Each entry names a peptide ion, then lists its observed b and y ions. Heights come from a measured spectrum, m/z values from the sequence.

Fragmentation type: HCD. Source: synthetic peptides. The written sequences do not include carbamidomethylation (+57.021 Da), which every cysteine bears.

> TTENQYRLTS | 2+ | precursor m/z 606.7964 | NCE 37
- peak 106.0499 I=8.2 = y1
- peak 203.1026 I=64.7 = b2
- peak 207.0975 I=16.7 = y2
- peak 320.1767 I=6.7 = y5²⁺
- peak 332.1452 I=3.8 = b3
- peak 446.1881 I=7.1 = b4
- peak 447.2092 I=3.7 = b7²⁺
- peak 476.2827 I=37.6 = y4
- peak 503.7513 I=0.5 = b8²⁺
- peak 505.7487 I=0.6 = y8²⁺
- peak 574.2467 I=2.9 = b5
- peak 639.3461 I=74.8 = y5
- peak 737.3101 I=0.8 = b6
- peak 767.4046 I=44.7 = y6
- peak 881.4476 I=100.0 = y7
- peak 893.4112 I=14.7 = b7
- peak 1006.4952 I=3.4 = b8
- peak 1010.4902 I=95.5 = y8
- peak 1111.5378 I=11.7 = y9

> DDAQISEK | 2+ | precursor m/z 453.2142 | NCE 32
- peak 147.1128 I=39.4 = y1
- peak 231.0612 I=99.1 = b2
- peak 276.1554 I=19.2 = y2
- peak 302.0983 I=19.3 = b3
- peak 363.1874 I=100.0 = y3
- peak 430.1569 I=10.4 = b4
- peak 476.2715 I=88.4 = y4
- peak 604.3301 I=40.2 = y5
- peak 675.3672 I=93.1 = y6
- peak 790.3941 I=11.2 = y7

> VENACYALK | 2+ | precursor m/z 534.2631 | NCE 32
- peak 147.1128 I=11.9 = y1
- peak 229.1183 I=44.0 = b2
- peak 260.1969 I=9.8 = y2
- peak 331.2340 I=14.3 = y3
- peak 343.1612 I=7.2 = b3
- peak 414.1983 I=1.3 = b4
- peak 494.2973 I=18.2 = y4
- peak 654.3279 I=22.5 = y5
- peak 725.3651 I=22.6 = y6
- peak 839.4080 I=100.0 = y7
- peak 968.4506 I=39.4 = y8

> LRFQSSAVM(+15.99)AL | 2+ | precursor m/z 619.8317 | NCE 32
- peak 132.1019 I=13.2 = y1
- peak 203.1390 I=24.9 = y2
- peak 270.1924 I=3.5 = b2
- peak 350.1744 I=23.2 = y3
- peak 360.1954 I=1.2 = b6²⁺
- peak 395.7140 I=11.7 = b7²⁺
- peak 417.2609 I=1.3 = b3
- peak 445.2481 I=15.1 = b8²⁺
- peak 449.2428 I=2.5 = y4
- peak 518.7659 I=12.6 = b9²⁺
- peak 545.3195 I=8.4 = b4
- peak 554.2844 I=1.3 = b10²⁺
- peak 632.3515 I=5.2 = b5
- peak 719.3835 I=10.8 = b6
- peak 790.4206 I=71.3 = b7
- peak 889.4890 I=100.0 = b8
- peak 1036.5244 I=31.8 = b9
- peak 1107.5615 I=8.4 = b10
- peak 1125.5721 I=0.6 = y10

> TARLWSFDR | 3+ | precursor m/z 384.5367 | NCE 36
- peak 165.1002 I=3.0 = b3²⁺
- peak 173.0921 I=8.3 = b2
- peak 175.1190 I=100.0 = y1
- peak 219.1108 I=1.0 = y3²⁺
- peak 290.1459 I=34.4 = y2
- peak 329.1932 I=54.3 = b3
- peak 437.2143 I=38.5 = y3
- peak 442.2773 I=12.4 = b4
- peak 490.2591 I=8.6 = y7²⁺
- peak 524.2463 I=77.3 = y4
- peak 525.7776 I=23.7 = y8²⁺
- peak 628.3566 I=3.1 = b5
- peak 710.3256 I=16.0 = y5
- peak 715.3886 I=2.6 = b6
- peak 823.4097 I=8.9 = y6

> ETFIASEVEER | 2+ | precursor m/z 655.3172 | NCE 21
- peak 175.1190 I=2.7 = y1
- peak 231.0975 I=10.3 = b2
- peak 304.1616 I=5.7 = y2
- peak 378.1660 I=23.6 = b3
- peak 410.1958 I=0.4 = y7²⁺
- peak 433.2041 I=10.4 = y3
- peak 466.7378 I=4.4 = y8²⁺
- peak 491.2500 I=16.7 = b4
- peak 532.2725 I=13.8 = y4
- peak 540.2720 I=18.4 = y9²⁺
- peak 562.2871 I=12.5 = b5
- peak 590.7958 I=1.8 = y10²⁺
- peak 649.3192 I=4.2 = b6
- peak 661.3151 I=14.7 = y5
- peak 748.3472 I=64.1 = y6
- peak 778.3618 I=2.0 = b7
- peak 819.3843 I=100.0 = y7
- peak 877.4302 I=1.8 = b8
- peak 932.4683 I=24.0 = y8
- peak 1006.4728 I=0.8 = b9
- peak 1079.5367 I=14.0 = y9

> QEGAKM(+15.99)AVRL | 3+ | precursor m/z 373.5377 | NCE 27
- peak 132.1019 I=2.2 = y1
- peak 194.1394 I=0.5 = y3²⁺
- peak 229.6579 I=0.8 = y4²⁺
- peak 258.1085 I=3.5 = b2
- peak 288.2030 I=15.9 = y2
- peak 303.1756 I=7.7 = y5²⁺
- peak 367.2231 I=29.2 = y6²⁺
- peak 387.2714 I=32.5 = y3
- peak 402.7416 I=13.3 = y7²⁺
- peak 431.2524 I=100.0 = y8²⁺
- peak 458.3085 I=67.7 = y4
- peak 494.2556 I=2.3 = b9²⁺
- peak 495.7737 I=14.6 = y9²⁺
- peak 514.2620 I=0.9 = b5
- peak 605.3439 I=27.7 = y5
- peak 733.4389 I=3.7 = y6

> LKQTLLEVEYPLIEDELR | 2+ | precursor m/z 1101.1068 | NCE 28
- peak 175.1190 I=7.8 = y1
- peak 242.1863 I=19.2 = b2
- peak 288.2030 I=11.1 = y2
- peak 370.2449 I=26.0 = b3
- peak 417.2456 I=15.1 = y3
- peak 471.2926 I=16.7 = b4
- peak 532.2725 I=11.5 = y4
- peak 584.3766 I=42.2 = b5
- peak 661.3151 I=18.5 = y5
- peak 697.4607 I=40.4 = b6
- peak 714.4109 I=1.4 = b12²⁺
- peak 774.3992 I=5.2 = y6
- peak 826.5033 I=30.4 = b7
- peak 887.4833 I=5.7 = y7
- peak 925.5717 I=39.6 = b8
- peak 980.5173 I=5.1 = y16²⁺
- peak 984.5360 I=100.0 = y8
- peak 1044.5648 I=13.7 = y17²⁺
- peak 1054.6143 I=28.7 = b9
- peak 1147.5994 I=76.8 = y9
- peak 1217.6776 I=28.8 = b10
- peak 1276.6420 I=97.0 = y10
- peak 1375.7103 I=79.6 = y11
- peak 1427.8145 I=1.5 = b12
- peak 1504.7529 I=88.5 = y12
- peak 1540.8986 I=4.1 = b13
- peak 1617.8370 I=76.8 = y13
- peak 1669.9410 I=1.4 = b14
- peak 1730.9211 I=19.1 = y14
- peak 1784.9680 I=1.9 = b15
- peak 1831.9688 I=22.8 = y15
- peak 1960.0273 I=3.8 = y16

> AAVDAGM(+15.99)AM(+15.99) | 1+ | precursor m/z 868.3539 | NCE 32
- peak 143.0815 I=8.0 = b2
- peak 166.0532 I=20.5 = y1
- peak 237.0903 I=100.0 = y2
- peak 242.1499 I=6.0 = b3
- peak 357.1768 I=15.6 = b4
- peak 384.1258 I=43.0 = y3
- peak 428.2140 I=7.2 = b5
- peak 441.1472 I=42.6 = y4
- peak 485.2354 I=26.8 = b6
- peak 512.1843 I=24.5 = y5
- peak 627.2113 I=10.2 = y6
- peak 632.2708 I=24.5 = b7
- peak 703.3079 I=7.7 = b8
- peak 726.2797 I=5.5 = y7

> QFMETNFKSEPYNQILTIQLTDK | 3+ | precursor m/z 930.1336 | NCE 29
- peak 147.1128 I=7.1 = y1
- peak 262.1397 I=10.0 = y2
- peak 276.1343 I=24.4 = b2
- peak 363.1874 I=17.7 = y3
- peak 407.1747 I=14.7 = b3
- peak 476.2715 I=18.5 = y4
- peak 536.2173 I=3.9 = b4
- peak 604.3301 I=21.2 = y5
- peak 717.4141 I=20.6 = y6
- peak 773.9274 I=12.0 = y13²⁺
- peak 808.8561 I=5.5 = b13²⁺
- peak 818.4618 I=55.8 = y7
- peak 872.8854 I=3.5 = b14²⁺
- peak 931.5459 I=100.0 = y8
- peak 946.0122 I=10.2 = y16²⁺
- peak 1019.5464 I=4.5 = y17²⁺
- peak 1044.6299 I=38.2 = y9
- peak 1076.5679 I=6.0 = y18²⁺
- peak 1127.0917 I=7.4 = y19²⁺
- peak 1172.6885 I=12.8 = y10
- peak 1191.6130 I=14.0 = y20²⁺
- peak 1242.5459 I=8.7 = b10
- peak 1257.1333 I=19.9 = y21²⁺
- peak 1286.7314 I=9.0 = y11
- peak 1330.6675 I=3.9 = y22²⁺
- peak 1546.8475 I=15.6 = y13
- peak 1762.9221 I=7.2 = y15

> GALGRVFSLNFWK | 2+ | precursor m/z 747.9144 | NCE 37
- peak 147.1128 I=41.4 = y1
- peak 242.1499 I=10.6 = b3
- peak 333.1921 I=41.8 = y2
- peak 455.2725 I=9.8 = b5
- peak 480.2605 I=8.2 = y3
- peak 701.4093 I=9.9 = b7
- peak 788.4413 I=24.1 = b8
- peak 901.5254 I=31.1 = b9
- peak 1015.5684 I=100.0 = b10
- peak 1162.6367 I=36.4 = b11